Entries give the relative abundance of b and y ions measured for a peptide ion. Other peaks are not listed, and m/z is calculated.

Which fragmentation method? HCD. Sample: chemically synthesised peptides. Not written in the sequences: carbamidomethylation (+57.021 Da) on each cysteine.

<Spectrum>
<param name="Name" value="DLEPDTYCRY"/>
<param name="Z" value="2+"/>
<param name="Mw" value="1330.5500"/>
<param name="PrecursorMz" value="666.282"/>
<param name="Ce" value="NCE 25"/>
<mzs>182.081 229.118 338.182 358.161 487.705 498.213 552.227 661.276 762.324 877.351 974.404 1103.446</mzs>
<intensities>20 539 40 240 999 110 60 90 90 50 929 70</intensities>
<annotation>"y1" "b2" "y2" "b3" "y7²⁺" "y3" "y8²⁺" "y4" "y5" "y6" "y7" "y8"</annotation>
</Spectrum>

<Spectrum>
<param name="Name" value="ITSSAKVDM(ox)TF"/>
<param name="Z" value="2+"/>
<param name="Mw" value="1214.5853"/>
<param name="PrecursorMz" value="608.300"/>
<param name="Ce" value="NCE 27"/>
<mzs>166.086 215.139 267.134 414.169 460.240 475.237 525.760 529.196 551.758 628.265 687.404 756.360 802.430 827.397 914.429 949.466 1001.461 1050.514 1102.509</mzs>
<intensities>140 480 200 20 30 40 40 10 30 20 40 90 40 90 150 160 999 60 320</intensities>
<annotation>"y1" "b2" "y2" "y3" "b5" "b9²⁺" "b10²⁺" "y4" "y10²⁺" "y5" "b7" "y6" "b8" "y7" "y8" "b9" "y9" "b10" "y10"</annotation>
</Spectrum>

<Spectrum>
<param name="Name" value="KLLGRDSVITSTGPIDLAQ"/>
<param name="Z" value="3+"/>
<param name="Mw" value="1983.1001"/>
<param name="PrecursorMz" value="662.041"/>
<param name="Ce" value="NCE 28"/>
<mzs>147.076 218.114 242.186 331.198 446.225 491.806 542.330 585.846 636.370 656.361 664.880 683.420 713.407 769.949 770.452 827.462 869.520 884.004 919.523 982.604 1083.652 1271.732</mzs>
<intensities>909 350 20 30 10 30 20 40 50 80 240 20 70 130 130 999 60 390 370 40 20 20</intensities>
<annotation>"y1" "y2" "b2" "y3" "y4" "b9²⁺" "b10²⁺" "b11²⁺" "b12²⁺" "y6" "b13²⁺" "b6" "b14²⁺" "b15²⁺" "b7" "b16²⁺" "b8" "b17²⁺" "b18²⁺" "b9" "b10" "b12"</annotation>
</Spectrum>

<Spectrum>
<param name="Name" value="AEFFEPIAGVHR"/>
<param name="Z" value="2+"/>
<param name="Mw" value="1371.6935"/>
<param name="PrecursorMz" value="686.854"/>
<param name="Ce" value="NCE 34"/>
<mzs>175.119 201.087 312.178 348.155 375.224 468.268 495.224 539.305 652.389 749.442 878.484 1025.553 1172.621</mzs>
<intensities>260 440 60 240 60 110 20 160 60 999 230 170 60</intensities>
<annotation>"y1" "b2" "y2" "b3" "y7²⁺" "y4" "b4" "y5" "y6" "y7" "y8" "y9" "y10"</annotation>
</Spectrum>

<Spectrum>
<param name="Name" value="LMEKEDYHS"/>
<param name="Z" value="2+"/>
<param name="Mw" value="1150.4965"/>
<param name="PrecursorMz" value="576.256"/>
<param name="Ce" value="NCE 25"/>
<mzs>106.050 243.109 245.132 374.174 406.172 454.193 502.269 519.714 521.199 523.734 631.312 650.242 746.339 778.337 907.379 909.402 1038.420</mzs>
<intensities>50 210 400 180 460 430 60 779 60 999 50 290 619 350 869 420 160</intensities>
<annotation>"y1" "y2" "b2" "b3" "y3" "y7²⁺" "b4" "y8²⁺" "y4" "b8²⁺" "b5" "y5" "b6" "y6" "y7" "b7" "y8"</annotation>
</Spectrum>

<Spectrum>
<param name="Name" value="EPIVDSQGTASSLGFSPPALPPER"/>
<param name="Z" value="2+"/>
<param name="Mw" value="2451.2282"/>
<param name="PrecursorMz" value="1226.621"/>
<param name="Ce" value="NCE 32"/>
<mzs>175.119 227.103 304.162 340.187 401.214 439.255 498.267 554.282 611.351 641.314 682.388 769.373 779.441 826.394 876.494 963.526 998.479 1110.594 1167.616 1280.700 1367.732 1454.764 1525.801 1626.849 1683.870 1898.961</mzs>
<intensities>70 20 10 40 60 40 999 20 80 30 10 10 60 10 470 180 10 60 190 70 90 120 80 30 90 10</intensities>
<annotation>"y1" "b2" "y2" "b3" "y3" "b4" "y4" "b5" "y5" "b6" "y6" "b7" "y7" "b8" "y8" "y9" "b10" "y10" "y11" "y12" "y13" "y14" "y15" "y16" "y17" "y19"</annotation>
</Spectrum>